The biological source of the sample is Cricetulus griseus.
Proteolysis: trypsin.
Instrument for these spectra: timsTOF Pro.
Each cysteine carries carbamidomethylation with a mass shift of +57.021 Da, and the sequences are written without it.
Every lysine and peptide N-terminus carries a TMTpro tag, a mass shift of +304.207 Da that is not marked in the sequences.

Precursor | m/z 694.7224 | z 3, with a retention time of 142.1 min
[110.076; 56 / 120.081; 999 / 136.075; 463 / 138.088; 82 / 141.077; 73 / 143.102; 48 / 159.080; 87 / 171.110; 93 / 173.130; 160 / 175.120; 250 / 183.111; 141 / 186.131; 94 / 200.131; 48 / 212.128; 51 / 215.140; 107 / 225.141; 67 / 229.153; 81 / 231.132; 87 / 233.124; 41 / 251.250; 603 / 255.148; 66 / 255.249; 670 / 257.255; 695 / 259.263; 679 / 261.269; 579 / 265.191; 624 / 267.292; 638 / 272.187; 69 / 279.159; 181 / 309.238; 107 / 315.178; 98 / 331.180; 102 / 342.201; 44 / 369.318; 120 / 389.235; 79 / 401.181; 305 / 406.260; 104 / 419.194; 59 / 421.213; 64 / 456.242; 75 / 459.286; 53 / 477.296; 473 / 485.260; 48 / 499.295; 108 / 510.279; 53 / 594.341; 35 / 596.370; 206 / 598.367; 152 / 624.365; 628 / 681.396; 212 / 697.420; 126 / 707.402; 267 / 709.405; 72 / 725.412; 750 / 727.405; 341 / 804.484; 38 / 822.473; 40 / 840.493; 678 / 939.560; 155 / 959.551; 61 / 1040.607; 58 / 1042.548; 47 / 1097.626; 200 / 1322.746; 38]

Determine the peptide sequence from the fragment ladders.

Precursor neutral mass is 2081.145 Da (m/z 694.7224, charge state 3+).

y ladder, starting at 19.018 for water plus a proton, read from the C-terminus:
y1 175.120: +156.102 = R
y? 499.295: +324.175 = an unresolved gap
y? 598.367: +99.072 = V
y? 727.405: +129.038 = E
y? 840.493: +113.088 = L/I
y? 939.560: +99.067 = V
y? 1040.607: +101.047 = T
y? 1097.626: +57.019 = G
Taking the last y ion from MH+ leaves 984.53 = an unresolved gap

b ions: N-terminus first, starting mass one proton (1.007):
b1 406.260: +405.253 = T with the terminal +304.21
b2 477.296: +71.036 = A
b3 624.365: +147.069 = F
b4 725.412: +101.047 = T
b5 822.473: +97.061 = P
b7 1042.548: +220.075 = a gap that could be G + Y

Across the two ladders, b 822.473 to the complement of y 1097.626: 163.06 = Y

Reading, N- to C-terminus: TAFTPYGTVLEV[324.175]R (unresolved stretches are given as masses). I and L are not distinguished.

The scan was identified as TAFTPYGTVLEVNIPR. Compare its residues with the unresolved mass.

324.175 Da is NIP, whose residues add up to 324.180.
Peptide mass: 2081.148 Da (calculated).

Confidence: 0.99
Peak identities: 120.08: imm(F), 136.08: imm(Y), 175.12: y1, 255.15: y2-NH3, 342.20: VLE internal, 406.26: b1, 419.19: TPYG internal, 456.24: LEVN internal, 459.29: b2-H2O, 477.30: b2, 499.30: y4, 596.37: a3, 598.37: y5, 624.37: b3, 697.42: a4, 707.40: b4-H2O, 709.41: y6-H2O, 725.41: b4, 727.41: y6, 822.47: b5, 840.49: y7, 939.56: y8, 1040.61: y9, 1042.55: b7, 1097.63: y10